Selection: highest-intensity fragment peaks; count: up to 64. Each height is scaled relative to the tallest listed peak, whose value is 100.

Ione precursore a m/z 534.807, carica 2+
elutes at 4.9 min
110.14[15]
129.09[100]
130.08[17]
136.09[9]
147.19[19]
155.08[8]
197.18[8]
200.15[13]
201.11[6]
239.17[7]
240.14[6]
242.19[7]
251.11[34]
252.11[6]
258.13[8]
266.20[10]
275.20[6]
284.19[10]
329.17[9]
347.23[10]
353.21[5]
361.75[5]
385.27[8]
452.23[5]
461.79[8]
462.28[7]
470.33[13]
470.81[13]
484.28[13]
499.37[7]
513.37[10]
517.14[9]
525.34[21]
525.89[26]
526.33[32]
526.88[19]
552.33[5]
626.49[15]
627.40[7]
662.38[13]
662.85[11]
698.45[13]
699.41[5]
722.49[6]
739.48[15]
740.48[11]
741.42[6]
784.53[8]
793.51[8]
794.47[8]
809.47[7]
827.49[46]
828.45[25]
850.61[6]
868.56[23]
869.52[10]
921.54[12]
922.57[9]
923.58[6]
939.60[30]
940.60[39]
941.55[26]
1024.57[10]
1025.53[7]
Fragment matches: [(147.19, "y1 +K"), (347.23, "y3 +AE"), (484.28, "y4 +H"), (698.45, "y6 +TI"), (827.49, "y7 +E"), (940.60, "y8 +I"), (470.81, "y8++"), (242.19, "b2 +KI"), (722.49, "b6"), (361.75, "b6++"), (793.51, "b7 +A"), (129.09, "y1-H2O"), (258.13, "y2-H2O"), (329.17, "y3-H2O"), (809.47, "y7-H2O"), (353.21, "b3-H2O"), (461.79, "b8++ or y8-H2O++"), (525.89, "precursor-H2O++"), (110.14, "immonium H"), (699.41, "y6 13C"), (828.45, "y7 13C"), (941.55, "y8 13C")]
Top candidate: KIETIHAEK (0.99)
PTMs: none
Intensity explained: 46%
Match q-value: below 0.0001
Source protein: Mg2 transporter protein CorA family protein (Nmar_0303, A9A415)
Protein positions: 24-32
Organism: Nitrosopumilus maritimus
Order not shown by the fragments: T4-I5

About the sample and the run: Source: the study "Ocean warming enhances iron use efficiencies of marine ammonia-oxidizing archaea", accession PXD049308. This sample is of Nitrosopumilus maritimus SCM1 origin. Sample details: strain: SCM1; material: whole cells; medium: trace metal clean medium with 1 mM ammonia. The proteins underwent trypsin digestion. MS/MS acquired on Orbitrap Fusion. Expect fragment mass errors of up to 0.5 m/z.